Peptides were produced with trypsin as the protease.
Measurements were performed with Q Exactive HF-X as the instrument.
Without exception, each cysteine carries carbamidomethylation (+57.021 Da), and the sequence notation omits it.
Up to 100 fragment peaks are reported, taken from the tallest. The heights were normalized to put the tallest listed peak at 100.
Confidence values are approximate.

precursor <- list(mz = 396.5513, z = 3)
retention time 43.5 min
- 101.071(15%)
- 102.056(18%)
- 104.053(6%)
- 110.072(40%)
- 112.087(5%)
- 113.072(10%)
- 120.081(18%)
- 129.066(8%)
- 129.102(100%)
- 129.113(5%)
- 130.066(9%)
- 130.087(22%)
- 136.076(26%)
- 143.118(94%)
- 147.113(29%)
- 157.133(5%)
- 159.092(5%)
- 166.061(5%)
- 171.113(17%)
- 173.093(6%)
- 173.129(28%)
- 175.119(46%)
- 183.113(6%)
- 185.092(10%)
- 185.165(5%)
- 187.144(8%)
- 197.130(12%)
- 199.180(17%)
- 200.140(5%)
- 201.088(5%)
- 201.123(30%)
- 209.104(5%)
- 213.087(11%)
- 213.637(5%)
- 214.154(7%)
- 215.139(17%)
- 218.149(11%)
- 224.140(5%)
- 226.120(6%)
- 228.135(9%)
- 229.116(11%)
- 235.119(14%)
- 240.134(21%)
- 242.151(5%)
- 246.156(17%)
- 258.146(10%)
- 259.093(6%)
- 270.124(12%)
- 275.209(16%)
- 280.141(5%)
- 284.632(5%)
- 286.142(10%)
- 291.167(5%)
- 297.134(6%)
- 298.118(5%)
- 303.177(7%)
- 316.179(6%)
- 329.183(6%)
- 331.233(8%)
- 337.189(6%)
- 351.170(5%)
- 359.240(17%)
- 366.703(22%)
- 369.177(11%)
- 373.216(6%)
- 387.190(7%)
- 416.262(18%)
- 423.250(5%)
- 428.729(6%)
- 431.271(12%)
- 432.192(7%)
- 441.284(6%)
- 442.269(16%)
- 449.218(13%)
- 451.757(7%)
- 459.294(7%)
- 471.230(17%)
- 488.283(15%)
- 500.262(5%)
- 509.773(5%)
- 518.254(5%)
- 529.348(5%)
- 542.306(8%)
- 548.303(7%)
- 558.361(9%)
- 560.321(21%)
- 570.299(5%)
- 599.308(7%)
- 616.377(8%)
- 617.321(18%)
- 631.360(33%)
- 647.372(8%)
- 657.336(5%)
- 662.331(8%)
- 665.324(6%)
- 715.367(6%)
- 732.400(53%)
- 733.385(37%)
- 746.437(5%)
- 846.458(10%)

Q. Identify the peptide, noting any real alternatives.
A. GLDGLTAEQKR
Chance of being right: 99%

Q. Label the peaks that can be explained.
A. 101.071 is Q immonium | 102.056 is E immonium | 112.087 is R-NH3 immonium | 129.113 is R immonium | 143.118 is a2 | 171.113 is b2 | 175.119 is y1 | 258.146 is a3 | 286.142 is b3 | 316.179 is y5(2+) | 366.703 is y6(2+) | 387.190 is internal DGLT | 423.250 is y7(2+) | 431.271 is y3 | 451.757 is y8(2+) | 500.262 is y9-H2O(2+) | 542.306 is y4-H2O | 560.321 is y4 | 631.360 is y5 | 715.367 is y6-NH3 | 732.400 is y6
Apparently also in the isolation window: KMGDQAVQLAK, charge 3, m/z 396.88; its peaks: 147.113 is y1 | 218.149 is y2 | 331.233 is y3 | 432.192 is b4 | 459.294 is y4 | 558.361 is y5